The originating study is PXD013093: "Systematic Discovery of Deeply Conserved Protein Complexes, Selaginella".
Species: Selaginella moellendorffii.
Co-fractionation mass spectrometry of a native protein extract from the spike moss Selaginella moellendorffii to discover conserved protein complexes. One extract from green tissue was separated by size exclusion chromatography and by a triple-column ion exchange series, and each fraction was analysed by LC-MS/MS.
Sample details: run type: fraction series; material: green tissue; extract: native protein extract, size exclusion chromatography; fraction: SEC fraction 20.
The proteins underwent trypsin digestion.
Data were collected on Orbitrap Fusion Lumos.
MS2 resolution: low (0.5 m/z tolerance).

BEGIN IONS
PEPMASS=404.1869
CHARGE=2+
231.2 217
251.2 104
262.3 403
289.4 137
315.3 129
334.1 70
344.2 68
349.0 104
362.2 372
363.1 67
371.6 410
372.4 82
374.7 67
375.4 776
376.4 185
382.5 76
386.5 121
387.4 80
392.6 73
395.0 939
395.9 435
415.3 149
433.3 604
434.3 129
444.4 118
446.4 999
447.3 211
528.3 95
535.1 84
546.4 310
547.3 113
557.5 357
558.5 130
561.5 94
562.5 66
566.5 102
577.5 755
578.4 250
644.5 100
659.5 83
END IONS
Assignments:
* 262.3 = y2 +SR
* 375.4 = y3 +I
* 446.4 = y4 +A
* 577.5 = y5 +M
* 289.4 = y5^2
* 231.2 = b2 +DD
* 362.2 = b3 +M
* 433.3 = b4 +A
* 546.4 = b5 +I
* 344.2 = b3-H2O
* 415.3 = b4-H2O
* 528.3 = b5-H2O
* 334.1 = a3
* 395.0 = prec-H2O^2
* 363.1 = b3 iso1
* 376.4 = y3 iso1
* 434.3 = b4 iso1
* 447.3 = y4 iso1
* 547.3 = b5 iso1
* 578.4 = y5 iso1
Sequences that fit: {"DDMAISR": 0.98}
Mods: none
Precursor error: -0.0 ppm
Explained intensity: 71%
Order not shown by the fragments: S6-R7